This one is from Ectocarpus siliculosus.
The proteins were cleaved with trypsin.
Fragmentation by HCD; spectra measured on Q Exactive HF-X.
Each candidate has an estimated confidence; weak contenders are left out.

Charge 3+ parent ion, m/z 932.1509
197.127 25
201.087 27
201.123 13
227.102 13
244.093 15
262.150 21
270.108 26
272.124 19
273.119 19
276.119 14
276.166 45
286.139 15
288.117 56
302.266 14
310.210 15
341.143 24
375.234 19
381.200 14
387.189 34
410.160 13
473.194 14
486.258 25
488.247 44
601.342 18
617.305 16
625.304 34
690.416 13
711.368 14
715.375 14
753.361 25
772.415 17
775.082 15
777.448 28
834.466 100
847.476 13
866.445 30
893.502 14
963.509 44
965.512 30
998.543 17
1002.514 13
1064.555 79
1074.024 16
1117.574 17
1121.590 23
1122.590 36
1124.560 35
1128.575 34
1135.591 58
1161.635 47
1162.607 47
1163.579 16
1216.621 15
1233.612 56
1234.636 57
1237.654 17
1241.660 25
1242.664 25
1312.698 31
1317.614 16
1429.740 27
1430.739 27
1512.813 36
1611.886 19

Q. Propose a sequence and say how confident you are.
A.
1. EASANPETQAALVSLALYVLQHPDTR | 99%

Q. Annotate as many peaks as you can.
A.
201.087: b2
270.108: b3-H2O
273.119: internal-SAN
276.166: y2
288.117: b3
341.143: b4-H2O
473.194: b5
488.247: y4
625.304: y5
753.361: y6
866.445: y7
965.512: y8
1128.575: y9
1161.635: y21^2+
1241.660: y10
1242.664: y10 M+1
1312.698: y11
1512.813: y13
1611.886: y14

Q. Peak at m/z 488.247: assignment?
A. That peak, m/z 488.247, is y4: the last 4 residues (PDTR), charge 1+.

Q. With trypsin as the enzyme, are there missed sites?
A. No missed cleavages.

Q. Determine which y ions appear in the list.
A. y2, y4, y5, y6, y7, y8, y9, y10, y11, y13, y14 and y21.

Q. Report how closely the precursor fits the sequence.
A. The calculated m/z is 932.1505, so the error is +0.4 ppm.